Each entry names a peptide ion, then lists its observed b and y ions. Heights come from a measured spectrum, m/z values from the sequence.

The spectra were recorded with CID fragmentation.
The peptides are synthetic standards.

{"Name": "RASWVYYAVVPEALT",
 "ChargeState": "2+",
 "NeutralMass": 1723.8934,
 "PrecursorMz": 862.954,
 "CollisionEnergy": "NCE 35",
 "mz": [1605.842, 1568.800, 1497.762, 1492.758, 1421.721, 1410.730, 1292.679, 1224.651, 1195.626, 1125.583, 1096.557, 997.489, 962.519, 926.452, 803.425, 799.456, 763.389, 746.883, 728.419, 711.364, 646.843, 629.350, 600.325, 598.317, 548.782, 530.282, 501.257, 499.248, 433.229, 315.178, 304.187],
 "intensity": [1, 1, 1, 2, 2, 1, 1, 1, 100, 2, 34, 4, 4, 7, 71, 7, 7, 21, 7, 4, 4, 26, 4, 4, 2, 45, 1, 1, 1, 1, 1],
 "ann": ["b14", "y14", "y13", "b13", "b12", "y12", "b11", "y11", "b10", "y10", "b9", "b8", "y9", "b7", "b14^2", "y8", "b6", "b13^2", "y7", "b12^2", "b11^2", "y6", "b5", "b10^2", "b9^2", "y5", "b4", "b8^2", "y4", "b3", "y3"]}

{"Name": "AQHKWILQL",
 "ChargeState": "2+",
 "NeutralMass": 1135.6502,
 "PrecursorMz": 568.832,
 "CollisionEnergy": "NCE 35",
 "mz": [1005.563, 937.562, 877.504, 800.503, 764.420, 672.408, 651.336, 533.314, 503.285, 486.329, 469.285, 465.257, 439.256, 382.714, 373.245, 337.162, 326.172, 260.160, 233.132, 200.103],
 "intensity": [1, 29, 40, 17, 30, 6, 8, 2, 100, 18, 78, 7, 7, 2, 12, 10, 1, 11, 1, 6],
 "ann": ["b8", "y7", "b7", "y6", "b6", "y5", "b5", "y8^2", "b8^2", "y4", "y7^2", "b4", "b7^2", "b6^2", "y3", "b3", "b5^2", "y2", "b4^2", "b2"]}

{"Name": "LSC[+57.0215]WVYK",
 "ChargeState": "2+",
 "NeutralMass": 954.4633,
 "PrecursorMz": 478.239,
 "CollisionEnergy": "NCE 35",
 "mz": [842.387, 809.365, 755.354, 646.302, 595.324, 547.233, 421.697, 409.245, 378.181, 361.154, 310.176, 201.123, 147.113],
 "intensity": [49, 8, 100, 8, 18, 2, 5, 5, 14, 3, 20, 22, 4],
 "ann": ["y6", "b6", "y5", "b5", "y4", "b4", "y6^2", "y3", "y5^2", "b3", "y2", "b2", "y1"]}